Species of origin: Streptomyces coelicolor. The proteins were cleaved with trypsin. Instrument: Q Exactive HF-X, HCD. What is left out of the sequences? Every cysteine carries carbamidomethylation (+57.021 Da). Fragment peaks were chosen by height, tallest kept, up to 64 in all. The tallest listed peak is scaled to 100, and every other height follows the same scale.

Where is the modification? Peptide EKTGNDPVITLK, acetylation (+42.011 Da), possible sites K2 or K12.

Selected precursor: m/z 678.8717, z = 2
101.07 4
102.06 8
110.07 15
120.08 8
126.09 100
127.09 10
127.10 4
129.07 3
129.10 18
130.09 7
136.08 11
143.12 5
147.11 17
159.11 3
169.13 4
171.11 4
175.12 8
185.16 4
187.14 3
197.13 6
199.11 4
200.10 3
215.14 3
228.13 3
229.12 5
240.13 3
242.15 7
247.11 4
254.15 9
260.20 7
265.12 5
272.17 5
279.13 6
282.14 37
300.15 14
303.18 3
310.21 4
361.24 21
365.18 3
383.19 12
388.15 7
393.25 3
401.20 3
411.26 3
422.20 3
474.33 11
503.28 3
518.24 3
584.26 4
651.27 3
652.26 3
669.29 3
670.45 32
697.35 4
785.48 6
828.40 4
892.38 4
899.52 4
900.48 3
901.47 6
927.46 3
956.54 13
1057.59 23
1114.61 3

Judged by y3 at 361.24, y6 at 670.45 and y10 at 1057.59, the fit is to K2 and not to K12. The position is K2, as in EK[+42.0106]TGNDPVITLK.

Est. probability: 0.99
Ions assigned: 102.06: a1, 126.09: immonium K(ac)-NH3, 127.10: immonium K(ac)-NH3 M+1, 129.10: y1-H2O, 130.09: y1-NH3, 143.12: immonium K(ac), 147.11: y1, 169.13: internal PV-CO, 187.14: internal IT-CO, 197.13: internal PV, 215.14: internal IT, 260.20: y2, 282.14: b2-H2O, 300.15: b2, 310.21: internal PVI, 361.24: y3, 383.19: b3-H2O, 388.15: internal TGND, 411.26: internal PVIT, 474.33: y4, 669.29: b6-H2O, 670.45: y6, 899.52: y8, 956.54: y9, 1057.59: y10